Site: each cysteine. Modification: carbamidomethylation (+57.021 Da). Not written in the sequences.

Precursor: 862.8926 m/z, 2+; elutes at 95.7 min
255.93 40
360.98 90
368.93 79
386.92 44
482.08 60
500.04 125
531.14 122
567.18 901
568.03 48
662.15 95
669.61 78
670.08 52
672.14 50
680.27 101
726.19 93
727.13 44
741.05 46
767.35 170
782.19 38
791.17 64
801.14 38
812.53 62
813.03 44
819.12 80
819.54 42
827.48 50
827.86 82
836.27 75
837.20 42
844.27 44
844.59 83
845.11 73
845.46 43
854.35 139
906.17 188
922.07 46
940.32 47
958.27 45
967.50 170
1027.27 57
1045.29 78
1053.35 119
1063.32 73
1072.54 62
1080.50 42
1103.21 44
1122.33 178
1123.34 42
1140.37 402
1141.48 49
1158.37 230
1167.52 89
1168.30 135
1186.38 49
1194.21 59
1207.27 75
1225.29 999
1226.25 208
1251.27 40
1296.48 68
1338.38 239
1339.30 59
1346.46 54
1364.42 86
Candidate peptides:
1) DGTLIGDFDEMGIGER | confident, 99%
Share of listed intensity explained: 48%
Backbone bonds with an ion: 11 of 15
Precursor neutral mass: 1723.771 Da
Stretches of unproven order: D1-T3, G14-R16
Marked peaks:
| m/z | ion |
|---|---|
| 360.98 | y3 |
| 531.14 | y5 |
| 662.15 | y6 |
| 791.17 | y7 |
| 906.17 | y8 |
| 1053.35 | y9 |
| 1168.30 | y10 |
| 1225.29 | y11 |
| 1338.38 | y12 |
| 669.61 | y12 2+ |
| 726.19 | y13 2+ |
| 386.92 | b4 |
| 500.04 | b5 |
| 672.14 | b7 |
| 819.12 | b8 |
| 1063.32 | b10 |
| 1194.21 | b11 |
| 1251.27 | b12 |
| 1364.42 | b13 |
| 1207.27 | y11-H2O |
| 255.93 | b3-H2O |
| 368.93 | b4-H2O |
| 482.08 | b5-H2O |
| 801.14 | b8-H2O |
| 1045.29 | b10-H2O |
| 1346.46 | b13-H2O |
| 1226.25 | y11 M+1 |
| 1339.30 | y12 M+1 |

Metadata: This sample is of Rhizobium cf. leguminosarum origin. Recorded for this sample: material: whole cell lysate; treatment: sulfoquinovose. For digestion, trypsin was used. Acquisition: CID on LTQ Orbitrap Elite. Expect fragment mass errors of up to 0.5 m/z.